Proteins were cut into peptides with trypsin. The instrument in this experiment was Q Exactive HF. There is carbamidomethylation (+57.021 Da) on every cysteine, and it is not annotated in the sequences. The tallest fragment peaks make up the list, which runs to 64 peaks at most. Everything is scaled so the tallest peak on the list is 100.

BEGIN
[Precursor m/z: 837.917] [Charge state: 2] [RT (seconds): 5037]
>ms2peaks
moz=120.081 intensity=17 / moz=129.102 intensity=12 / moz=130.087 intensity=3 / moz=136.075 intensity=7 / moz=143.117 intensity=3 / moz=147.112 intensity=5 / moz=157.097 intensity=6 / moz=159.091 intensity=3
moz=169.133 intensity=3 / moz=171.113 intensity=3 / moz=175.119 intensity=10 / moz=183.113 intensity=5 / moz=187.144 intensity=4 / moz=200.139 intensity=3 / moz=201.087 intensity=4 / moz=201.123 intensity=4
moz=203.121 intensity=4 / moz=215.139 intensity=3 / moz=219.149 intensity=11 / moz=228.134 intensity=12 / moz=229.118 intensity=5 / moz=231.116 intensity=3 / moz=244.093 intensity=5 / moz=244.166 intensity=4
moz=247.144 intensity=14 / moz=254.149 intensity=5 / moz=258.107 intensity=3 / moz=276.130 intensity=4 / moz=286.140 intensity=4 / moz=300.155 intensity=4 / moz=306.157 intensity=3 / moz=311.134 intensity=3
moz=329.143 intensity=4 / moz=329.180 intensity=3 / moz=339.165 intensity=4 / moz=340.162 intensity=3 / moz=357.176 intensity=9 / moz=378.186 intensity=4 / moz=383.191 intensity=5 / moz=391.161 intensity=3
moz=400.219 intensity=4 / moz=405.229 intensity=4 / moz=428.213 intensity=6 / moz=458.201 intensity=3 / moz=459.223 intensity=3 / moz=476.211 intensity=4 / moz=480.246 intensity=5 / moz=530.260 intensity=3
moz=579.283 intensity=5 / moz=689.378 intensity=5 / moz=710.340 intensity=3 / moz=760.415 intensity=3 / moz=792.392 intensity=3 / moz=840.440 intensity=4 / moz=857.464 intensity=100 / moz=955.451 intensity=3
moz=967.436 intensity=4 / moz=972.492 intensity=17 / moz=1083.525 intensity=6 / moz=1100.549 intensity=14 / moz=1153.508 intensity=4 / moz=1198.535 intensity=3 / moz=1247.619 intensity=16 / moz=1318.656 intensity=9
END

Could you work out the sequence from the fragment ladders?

For the precursor at m/z 837.917 in charge state 2+, the neutral mass is 1673.819 Da.

y-ion series, C-terminus onward, starting at 19.018 (water plus a proton):
y1 175.119: +156.101 = R
y2 306.157: +131.038 = M
y3 405.229: +99.072 = V
y? 689.378: +284.149 = perhaps Q + R (order unknown)
y? 760.415: +71.037 = A
y? 857.464: +97.049 = P
y? 972.492: +115.028 = D
y? 1100.549: +128.057 = Q
y? 1247.619: +147.070 = F
y? 1318.656: +71.037 = A
Difference between MH+ and the last y ion: 356.17 = a gap (residues unknown)

The b-ion series, read from the N-terminus, with a start of 1.007 (one proton):
b? 228.134: +227.127 = perhaps A + R, or L/I + N, or Q + V (order unknown)
b? 357.176: +129.042 = E
b? 428.213: +71.037 = A

Putting the steps together: [gap 227.127]EAFQDPA[gap 284.149]VMR. This is not a full sequence.

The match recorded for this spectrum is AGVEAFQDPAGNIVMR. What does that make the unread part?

- AGV: calculated 227.127, observed 227.127
- GNI: calculated 284.148, observed 284.149
The whole peptide comes to 1673.820 Da, against 1673.819 measured.

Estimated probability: 99%
Labelled peaks: 175.119 y(1)+, 306.157 y(2)+, 405.229 y(3)+, 689.378 y(6)+, 760.415 y(7)+, 857.464 y(8)+, 972.492 y(9)+, 1100.549 y(10)+, 1247.619 y(11)+, 1318.656 y(12)+, 228.134 b(3)+, 357.176 b(4)+, 428.213 b(5)+, 840.440 y(8)-NH3+, 1083.525 y(10)-NH3+, 339.165 b(4)-H2O+, 200.139 a(3)+, 329.180 a(4)+, 400.219 a(5)+, 129.102 int GV-CO, 157.097 int GV, 201.087 int EA, 201.123 int VE-CO, 203.121 int VM-CO, 229.118 int VE, 231.116 int VM, 244.093 int QD, 286.140 int GVE, 300.155 int VEA, 340.162 int PAGN, 391.161 int FQD, 476.211 int EAFQ, 120.081 imm(F)